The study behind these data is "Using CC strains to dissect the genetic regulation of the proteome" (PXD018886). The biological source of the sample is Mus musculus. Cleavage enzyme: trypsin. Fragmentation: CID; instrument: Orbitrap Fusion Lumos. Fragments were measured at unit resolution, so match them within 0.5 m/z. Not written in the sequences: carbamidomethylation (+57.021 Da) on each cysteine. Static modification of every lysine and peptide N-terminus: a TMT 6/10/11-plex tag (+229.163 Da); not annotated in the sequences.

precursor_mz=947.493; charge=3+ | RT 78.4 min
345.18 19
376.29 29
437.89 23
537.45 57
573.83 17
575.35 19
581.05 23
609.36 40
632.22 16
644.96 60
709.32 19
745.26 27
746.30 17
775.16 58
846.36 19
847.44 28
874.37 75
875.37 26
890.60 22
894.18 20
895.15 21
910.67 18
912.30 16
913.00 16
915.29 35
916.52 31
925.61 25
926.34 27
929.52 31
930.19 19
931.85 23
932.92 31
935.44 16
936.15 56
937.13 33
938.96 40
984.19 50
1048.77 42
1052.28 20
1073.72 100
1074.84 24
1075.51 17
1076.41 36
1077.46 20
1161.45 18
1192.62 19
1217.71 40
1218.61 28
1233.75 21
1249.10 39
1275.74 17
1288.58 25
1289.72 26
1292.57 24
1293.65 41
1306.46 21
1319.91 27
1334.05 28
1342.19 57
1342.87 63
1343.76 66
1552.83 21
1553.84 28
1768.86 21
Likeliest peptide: DLSSLEAMSEMEAGSPENKK - firm
Formula: C111[13C]12H205N26[15N]3O42S2
Calculated mass: 2839.4552 Da
Cleavages seen: 14 of 19
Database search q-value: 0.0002
Observed mass: 2839.457 Da
Peak identities:
mz,ion
376.29,y1 +K
847.44,y3 +NK
1073.72,y5 +PE
537.45,y5++
581.05,y6++ +S
1217.71,y7 +G
609.36,y7++
1288.58,y8 +A
644.96,y8++
709.32,y9++ +E
775.16,y10++ +M
984.19,y14++
1048.77,y15++ +E
1249.10,y19++
345.18,b1 +D
632.22,b4 +LSS
745.26,b5 +L
874.37,b6 +E
437.89,b6++
1076.41,b8 +AM
1292.57,b10 +SE
1552.83,b12 +ME
932.92,b16++
846.36,a6
746.30,b5 isotope
875.37,b6 isotope
1074.84,y5 isotope
1077.46,b8 isotope
1218.61,y7 isotope